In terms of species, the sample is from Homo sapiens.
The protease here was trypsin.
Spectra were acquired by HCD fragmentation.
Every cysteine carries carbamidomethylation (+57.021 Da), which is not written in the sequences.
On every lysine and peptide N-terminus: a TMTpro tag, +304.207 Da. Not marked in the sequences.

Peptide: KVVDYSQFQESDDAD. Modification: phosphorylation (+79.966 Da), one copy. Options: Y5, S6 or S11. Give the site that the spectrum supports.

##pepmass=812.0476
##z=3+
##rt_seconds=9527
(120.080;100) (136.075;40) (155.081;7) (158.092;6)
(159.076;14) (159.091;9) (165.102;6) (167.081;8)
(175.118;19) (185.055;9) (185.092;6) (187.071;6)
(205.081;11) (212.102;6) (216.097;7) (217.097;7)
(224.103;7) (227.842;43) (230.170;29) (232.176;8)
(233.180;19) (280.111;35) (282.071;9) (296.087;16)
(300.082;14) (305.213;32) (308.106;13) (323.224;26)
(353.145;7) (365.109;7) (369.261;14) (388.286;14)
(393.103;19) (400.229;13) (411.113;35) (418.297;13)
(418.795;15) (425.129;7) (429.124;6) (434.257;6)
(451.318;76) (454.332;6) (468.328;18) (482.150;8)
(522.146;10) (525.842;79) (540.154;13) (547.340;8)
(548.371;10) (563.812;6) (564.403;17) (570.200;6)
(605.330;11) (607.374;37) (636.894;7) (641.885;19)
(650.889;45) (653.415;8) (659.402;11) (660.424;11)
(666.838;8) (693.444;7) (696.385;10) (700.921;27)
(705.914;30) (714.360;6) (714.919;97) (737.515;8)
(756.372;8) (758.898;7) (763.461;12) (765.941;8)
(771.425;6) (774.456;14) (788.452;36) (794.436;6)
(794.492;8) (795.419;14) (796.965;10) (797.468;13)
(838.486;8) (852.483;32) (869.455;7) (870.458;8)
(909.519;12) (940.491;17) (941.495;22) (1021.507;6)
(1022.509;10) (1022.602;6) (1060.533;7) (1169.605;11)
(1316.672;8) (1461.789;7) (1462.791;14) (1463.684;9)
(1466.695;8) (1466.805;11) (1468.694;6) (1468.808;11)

The evidence from b6^2+ at 650.889, b7^2+ at 714.919 and b8^2+ at 788.452 fits S11 and not S6. A modification at S11 accounts for b5^2+ at 607.374, b6^2+ at 650.889 and b7^2+ at 714.919, whereas one at Y5 does not. The peptide is KVVDYSQFQES[+79.9663]DDAD, with the modification on S11.

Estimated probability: 99%
Annotated peaks:
- imm. F, 120.080
- imm. Y, 136.075
- y2-H2O, 187.071
- y2, 205.081
- intact tag, 305.213
- b1^2+, 369.261
- b2^2+, 418.795
- b3^2+, 468.328
- b4^2+, 525.842
- b5^2+, 607.374
- b6-H2O^2+, 641.885
- b6^2+, 650.889
- b7-H2O^2+, 705.914
- b7^2+, 714.919
- b1, 737.515
- b8^2+, 788.452
- b9^2+, 852.483